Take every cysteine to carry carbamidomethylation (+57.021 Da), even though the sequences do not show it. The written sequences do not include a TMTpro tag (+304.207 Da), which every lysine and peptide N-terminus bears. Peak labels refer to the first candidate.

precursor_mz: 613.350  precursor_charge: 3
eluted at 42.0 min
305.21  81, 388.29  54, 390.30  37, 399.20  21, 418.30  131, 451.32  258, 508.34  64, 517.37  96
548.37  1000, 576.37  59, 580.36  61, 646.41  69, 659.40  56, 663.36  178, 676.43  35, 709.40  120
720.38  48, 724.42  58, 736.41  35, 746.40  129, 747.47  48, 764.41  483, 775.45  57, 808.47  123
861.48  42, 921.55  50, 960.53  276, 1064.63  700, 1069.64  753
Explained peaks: y1 +K 451.32, y2 +P 548.37, y3 +Q 676.43, y4 +A 747.47, b3 +ETQ 663.36, b4 +T 764.41, b6 +PV 960.53, y3-NH3 659.40, b4-H2O 746.40, a4 736.41, internal-PVMA 399.20, tag ion 305.21
Plausible peptides: {"ETQTPVMAQPK": "high, 99%"}
Mods: only the fixed ones
Formula: C68[13C]14H138N16[15N]4O24S
Monoisotopic mass: 1837.0265 Da
Bond coverage: 7 of 10
Observed mass: 1837.028 Da
Residues the ladder does not order: E1-Q3, P5-V6

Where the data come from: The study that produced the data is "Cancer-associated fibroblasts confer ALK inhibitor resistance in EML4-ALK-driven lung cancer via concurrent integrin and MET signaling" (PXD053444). The specimen is from Homo sapiens. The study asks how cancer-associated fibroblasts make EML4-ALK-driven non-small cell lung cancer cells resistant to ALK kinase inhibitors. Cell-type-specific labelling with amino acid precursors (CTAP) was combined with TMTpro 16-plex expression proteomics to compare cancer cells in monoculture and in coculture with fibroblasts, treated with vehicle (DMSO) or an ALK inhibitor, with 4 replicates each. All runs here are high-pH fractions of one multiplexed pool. The sample: run type: fraction series; extract: whole proteome (no phospho-enrichment); tmt channels: vehicle (DMSO) or ALK inhibitor (AL1), monoculture or coculture with fibroblasts, 4 replicates each; fraction: 13. Cleavage enzyme: trypsin. Mass spectrometer used: Q Exactive.